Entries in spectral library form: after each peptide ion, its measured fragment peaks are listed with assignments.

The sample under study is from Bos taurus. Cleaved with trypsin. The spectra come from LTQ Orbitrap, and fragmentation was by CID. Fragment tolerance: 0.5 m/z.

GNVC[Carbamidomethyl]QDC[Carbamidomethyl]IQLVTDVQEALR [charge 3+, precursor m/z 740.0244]
301.20 9
359.10 15
405.70 9
431.56 10
450.80 19
488.14 25
499.40 10
516.18 41 y9^2+
529.93 17
538.53 13 b9^2+
541.42 11
543.38 10
550.00 11
565.43 9
571.68 15
573.42 22
587.74 8
591.10 8
595.00 92 b10^2+
608.89 14
611.47 12
613.41 8
616.28 22 y5
626.75 10
635.39 74 b11-18^2+
636.06 11
644.34 66 b11^2+
645.11 34
658.38 16
661.80 10
663.11 12
671.81 12
674.54 9 b6
677.45 17
680.89 8
684.11 9
694.99 100 b12^2+
705.71 12
715.13 8
770.18 9
775.39 10
788.37 12
795.83 21
800.76 9
805.49 11
812.30 10
819.69 10
820.66 8
824.16 10
830.48 67 y7 or y14^2+
831.52 21
845.53 14
853.63 8
860.38 14
865.50 20
876.84 18
881.38 23
895.74 9
905.09 10
913.45 28
916.02 45
916.70 61
917.74 42
929.57 26
931.20 53
931.80 87 y8
932.71 19 y8 iso1
941.79 9
948.44 11
953.08 8
966.09 85 b17^2+
967.27 19
974.85 19 y16^2+
981.26 11
985.57 10
987.42 11
1000.39 10
1012.50 11
1013.92 13
1015.88 17
1022.82 47 b18^2+
1024.91 16
1027.59 10
1029.77 28
1030.94 45 y9
1075.60 25 b9
1076.63 9 b9 iso1
1082.00 11
1137.84 17
1144.01 8
1174.57 10
1179.47 10
1180.72 12
1185.44 15
1188.74 24 b10
1287.55 18 b11
1301.57 24
1363.16 18
1500.61 9
1603.60 14
Match confidence: very strong